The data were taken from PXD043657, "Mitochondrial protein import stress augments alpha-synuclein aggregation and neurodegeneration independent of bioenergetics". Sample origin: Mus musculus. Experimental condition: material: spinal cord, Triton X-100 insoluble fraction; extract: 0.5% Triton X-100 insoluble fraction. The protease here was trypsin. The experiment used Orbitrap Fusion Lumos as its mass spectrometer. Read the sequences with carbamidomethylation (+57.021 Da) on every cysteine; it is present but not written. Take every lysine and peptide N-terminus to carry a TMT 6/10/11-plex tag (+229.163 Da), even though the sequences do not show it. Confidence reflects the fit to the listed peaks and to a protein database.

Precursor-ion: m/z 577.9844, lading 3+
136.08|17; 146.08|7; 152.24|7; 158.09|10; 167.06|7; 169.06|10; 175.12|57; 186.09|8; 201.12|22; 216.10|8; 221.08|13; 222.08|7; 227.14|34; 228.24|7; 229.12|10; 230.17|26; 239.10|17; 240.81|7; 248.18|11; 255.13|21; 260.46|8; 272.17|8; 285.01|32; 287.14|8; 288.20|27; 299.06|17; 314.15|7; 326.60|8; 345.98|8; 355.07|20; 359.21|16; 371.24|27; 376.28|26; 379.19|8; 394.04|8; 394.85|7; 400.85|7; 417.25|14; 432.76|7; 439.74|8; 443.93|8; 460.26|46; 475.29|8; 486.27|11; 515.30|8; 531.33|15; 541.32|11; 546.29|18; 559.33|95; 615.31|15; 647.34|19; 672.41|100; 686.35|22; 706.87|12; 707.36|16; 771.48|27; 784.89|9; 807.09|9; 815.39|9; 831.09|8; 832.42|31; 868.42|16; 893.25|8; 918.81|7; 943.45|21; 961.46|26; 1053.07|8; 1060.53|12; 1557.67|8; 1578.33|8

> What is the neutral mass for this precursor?
The expression (m/z − 1.00728) × 3 evaluates to 1730.931 Da.

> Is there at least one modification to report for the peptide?
Nope.

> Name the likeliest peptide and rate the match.
ETVIVEGQTEEIR, 99%

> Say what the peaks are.
y1-NH3 (158.09); y1 (175.12); internal GQ (186.09); internal TV (201.12); internal VE (229.12); tag ion (230.17); internal GQT (287.14); y2 (288.20); b1 (359.21); y6-H2O++ (379.19); y3 (417.25); b2 (460.26); a3 (531.33); b3-H2O (541.32); y4 (546.29); b3 (559.33); y5 (647.34); b4 (672.41); b5 (771.48); y7-NH3 (815.39); y7 (832.42); y8-H2O (943.45); y8 (961.46); y9 (1060.53)

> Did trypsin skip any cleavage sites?
It has none.

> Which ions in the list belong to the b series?
b1, b2, b3, b4 and b5.

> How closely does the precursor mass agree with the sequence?
The deviation from the calculated m/z of 577.9824 is +3.5 ppm.